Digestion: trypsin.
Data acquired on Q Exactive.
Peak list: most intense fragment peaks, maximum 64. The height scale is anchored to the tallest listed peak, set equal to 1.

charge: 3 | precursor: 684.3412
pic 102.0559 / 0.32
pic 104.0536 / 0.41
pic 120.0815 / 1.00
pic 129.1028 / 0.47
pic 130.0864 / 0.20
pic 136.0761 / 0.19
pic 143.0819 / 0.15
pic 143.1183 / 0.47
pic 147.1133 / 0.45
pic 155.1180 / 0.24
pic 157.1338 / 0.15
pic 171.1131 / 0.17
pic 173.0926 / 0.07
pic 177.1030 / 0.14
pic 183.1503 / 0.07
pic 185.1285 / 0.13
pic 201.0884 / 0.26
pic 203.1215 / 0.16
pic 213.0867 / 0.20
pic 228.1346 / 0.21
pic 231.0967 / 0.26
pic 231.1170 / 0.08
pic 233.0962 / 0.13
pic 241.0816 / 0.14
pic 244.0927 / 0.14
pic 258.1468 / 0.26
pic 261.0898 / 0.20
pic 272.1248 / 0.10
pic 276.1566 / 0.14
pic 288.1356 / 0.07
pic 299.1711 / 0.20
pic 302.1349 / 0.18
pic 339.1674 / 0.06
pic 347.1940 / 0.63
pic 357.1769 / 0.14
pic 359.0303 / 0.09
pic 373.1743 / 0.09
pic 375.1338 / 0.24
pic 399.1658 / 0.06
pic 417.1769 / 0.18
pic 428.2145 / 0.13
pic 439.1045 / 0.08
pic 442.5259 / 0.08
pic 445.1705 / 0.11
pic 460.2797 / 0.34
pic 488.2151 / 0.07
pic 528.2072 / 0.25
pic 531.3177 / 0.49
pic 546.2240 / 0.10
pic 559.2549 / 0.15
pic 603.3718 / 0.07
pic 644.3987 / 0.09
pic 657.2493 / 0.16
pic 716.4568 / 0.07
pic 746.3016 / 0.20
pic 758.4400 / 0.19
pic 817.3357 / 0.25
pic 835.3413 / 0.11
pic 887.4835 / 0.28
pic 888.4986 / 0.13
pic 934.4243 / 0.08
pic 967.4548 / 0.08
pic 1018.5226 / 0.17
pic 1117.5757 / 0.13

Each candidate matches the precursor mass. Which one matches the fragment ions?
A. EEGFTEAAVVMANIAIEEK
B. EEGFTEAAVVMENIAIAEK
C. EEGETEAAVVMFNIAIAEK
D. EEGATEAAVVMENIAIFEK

Final answer: B, EEGFTEAAVVMENIAIAEK. Matched b and y ions stand at 7 for A, 12 for B, 8 for C and 2 for D.

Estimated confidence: 0.99
Peak annotations: a1 = 102.0559; immonium M = 104.0536; immonium F = 120.0815; y1-H2O = 129.1028; y1-NH3 = 130.0864; internal AA = 143.0819; internal AV-CO = 143.1183; y1 = 147.1133; internal IA-CO = 157.1338; internal AV = 171.1131; internal EA-CO = 173.0926; internal IA = 185.1285; internal EA = 201.0884; internal VM-CO = 203.1215; internal NI = 228.1346; a2 = 231.0967; internal VM = 231.1170; internal ME-CO = 233.0962; b2-H2O = 241.0816; internal EN = 244.0927; y2-H2O = 258.1468; internal ME = 261.0898; internal EAA = 272.1248; y2 = 276.1566; internal NIA = 299.1711; internal TEA = 302.1349; internal ENI-H2O = 339.1674; y3 = 347.1940; internal ENI = 357.1769; internal TEAA = 373.1743; internal MEN = 375.1338; internal ENIA = 428.2145; b4-H2O = 445.1705; y4 = 460.2797; internal MENI = 488.2151; y5 = 531.3177; b5-H2O = 546.2240; y6 = 644.3987; b7-H2O = 746.3016; y7 = 758.4400; b8-H2O = 817.3357; b8 = 835.3413; y8 = 887.4835; b9 = 934.4243; y9 = 1018.5226; y10 = 1117.5757